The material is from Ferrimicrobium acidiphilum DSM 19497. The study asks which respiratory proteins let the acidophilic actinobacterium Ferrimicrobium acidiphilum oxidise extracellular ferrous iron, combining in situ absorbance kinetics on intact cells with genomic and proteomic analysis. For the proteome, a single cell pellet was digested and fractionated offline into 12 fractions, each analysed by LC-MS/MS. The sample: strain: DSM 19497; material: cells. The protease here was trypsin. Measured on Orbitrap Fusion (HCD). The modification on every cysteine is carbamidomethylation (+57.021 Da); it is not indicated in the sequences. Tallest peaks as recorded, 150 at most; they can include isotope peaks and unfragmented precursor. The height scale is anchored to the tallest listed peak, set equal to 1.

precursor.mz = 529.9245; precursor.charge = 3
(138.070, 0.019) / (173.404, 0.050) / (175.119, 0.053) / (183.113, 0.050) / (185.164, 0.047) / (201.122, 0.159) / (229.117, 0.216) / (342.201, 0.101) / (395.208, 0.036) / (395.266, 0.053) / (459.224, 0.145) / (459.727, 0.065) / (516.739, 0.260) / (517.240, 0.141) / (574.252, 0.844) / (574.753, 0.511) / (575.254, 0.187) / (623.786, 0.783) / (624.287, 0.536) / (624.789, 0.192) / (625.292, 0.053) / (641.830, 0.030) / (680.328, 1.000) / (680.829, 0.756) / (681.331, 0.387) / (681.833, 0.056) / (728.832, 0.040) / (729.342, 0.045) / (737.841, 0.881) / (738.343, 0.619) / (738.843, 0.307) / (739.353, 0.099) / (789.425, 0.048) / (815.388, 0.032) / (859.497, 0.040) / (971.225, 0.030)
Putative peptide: LDLVDDEEQARER
Assignment confidence: almost certain, 99%
Alternative assignments: none
Modifications: none
Mass error: -1.2 ppm
Matched intensity: 93%
Backbone bonds with an ion: 7 of 12
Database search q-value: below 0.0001
Source protein: GTPase Obg (obg, A0A0D8FXR1)
Species: Ferrimicrobium acidiphilum
Precursor neutral mass: 1586.752 Da
Order not fixed by the main ion series: E7-E12
Peak annotations:
175.119,y1
459.224,y7++
516.739,y8++
574.252,y9++
623.786,y10++
680.328,y11++
737.841,y12++
229.117,b2
342.201,b3
728.832,y12-H2O++
201.122,a2
459.727,y7++ iso1
517.240,y8++ iso1
574.753,y9++ iso1
575.254,y9++ iso2
624.287,y10++ iso1
624.789,y10++ iso2
625.292,y10++ iso3
680.829,y11++ iso1
681.331,y11++ iso2
681.833,y11++ iso3
738.343,y12++ iso1
738.843,y12++ iso2